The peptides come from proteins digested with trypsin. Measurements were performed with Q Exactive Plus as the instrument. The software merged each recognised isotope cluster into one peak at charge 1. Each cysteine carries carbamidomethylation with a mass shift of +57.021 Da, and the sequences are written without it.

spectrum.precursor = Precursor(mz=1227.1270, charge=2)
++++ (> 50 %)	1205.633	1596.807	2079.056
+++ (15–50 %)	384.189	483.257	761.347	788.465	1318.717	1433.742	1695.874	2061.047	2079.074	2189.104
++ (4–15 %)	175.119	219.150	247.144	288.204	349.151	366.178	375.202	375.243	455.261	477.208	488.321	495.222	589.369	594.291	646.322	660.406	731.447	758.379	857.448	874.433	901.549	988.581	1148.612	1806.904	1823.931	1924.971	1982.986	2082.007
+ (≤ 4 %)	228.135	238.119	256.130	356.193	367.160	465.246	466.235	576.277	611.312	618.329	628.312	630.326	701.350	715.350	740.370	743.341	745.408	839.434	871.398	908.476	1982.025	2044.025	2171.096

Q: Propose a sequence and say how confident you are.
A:
1) FVQPGTQVYDLGCSLGAATLSIR (0.99)

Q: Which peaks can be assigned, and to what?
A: 175.119 -> y1; 288.204 -> y2; 488.321 -> y4; 589.369 -> y5; 660.406 -> y6; 731.447 -> y7; 788.465 -> y8; 901.549 -> y9; 988.581 -> y10; 1148.612 -> y11; 1205.633 -> y12; 1318.717 -> y13; 1433.742 -> y14; 1596.807 -> y15; 1695.874 -> y16; 1823.931 -> y17; 1924.971 -> y18; 247.144 -> b2; 375.202 -> b3; 630.326 -> b6; 758.379 -> b7; 857.448 -> b8; 1806.904 -> y17-NH3; 2189.104 -> y21-H2O; 740.370 -> b7-H2O; 219.150 -> a2; 228.135 -> internal-VQ; 238.119 -> internal-PGT-H2O; 256.130 -> internal-PGT; 384.189 -> internal-QPGT; 483.257 -> internal-PGTQV; 646.322 -> internal-PGTQVY

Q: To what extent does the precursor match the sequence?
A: With a calculated m/z of 1227.1283, the error comes to -1.1 ppm.

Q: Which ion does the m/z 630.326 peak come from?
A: At m/z 630.326 the ion is b6, which denotes the first 6 residues (FVQPGT), charge 1+.

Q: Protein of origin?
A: Carboxy-S-adenosyl-L-methionine synthase (cmoA, A0A7H8UGT7), residues 53 to 75.

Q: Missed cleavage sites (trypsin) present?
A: Missed cleavages: none.